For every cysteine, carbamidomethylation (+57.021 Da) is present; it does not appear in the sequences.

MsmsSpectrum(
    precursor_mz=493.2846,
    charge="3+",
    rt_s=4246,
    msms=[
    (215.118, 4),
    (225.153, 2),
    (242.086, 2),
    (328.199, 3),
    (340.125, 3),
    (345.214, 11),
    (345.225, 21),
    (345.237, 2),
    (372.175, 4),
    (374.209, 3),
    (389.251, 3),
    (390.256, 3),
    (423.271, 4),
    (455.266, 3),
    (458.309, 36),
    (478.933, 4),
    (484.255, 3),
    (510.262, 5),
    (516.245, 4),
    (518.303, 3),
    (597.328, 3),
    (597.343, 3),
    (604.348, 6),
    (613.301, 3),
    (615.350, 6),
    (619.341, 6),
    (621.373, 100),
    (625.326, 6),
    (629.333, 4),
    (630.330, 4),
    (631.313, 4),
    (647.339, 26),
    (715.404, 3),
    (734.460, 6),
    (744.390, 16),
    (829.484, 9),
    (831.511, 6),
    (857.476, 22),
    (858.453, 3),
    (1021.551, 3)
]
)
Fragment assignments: 345.225 (y3 +LGR), 458.309 (y4 +L), 621.373 (y5 +Y), 734.460 (y6 +I), 831.511 (y7 +P), 389.251 (b3 +FKL), 518.303 (b4 +E), 647.339 (b5 +E), 744.390 (b6 +P), 857.476 (b7 +I), 215.118 (y2-NH3), 328.199 (y3-NH3), 604.348 (y5-NH3), 629.333 (b5-H2O), 615.350 (b10-NH3^2), 619.341 (a5), 829.484 (a7), 372.175 (internal LEE), 374.209 (internal PIY)
Proposed peptide: FKLEEPIYLLGR
Match probability: 99%
Lower-ranked matches: none found
PTMs: none | Elemental formula: C71H112N16O18 | Calculated monoisotopic mass: 1476.8341 Da | Explained intensity: 79%

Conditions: Species sampled: Adineta vaga. Conditions of this sample: material: whole animal soluble protein extract. Enzymatic digestion was performed using trypsin. Instrument for these spectra: timsTOF Pro.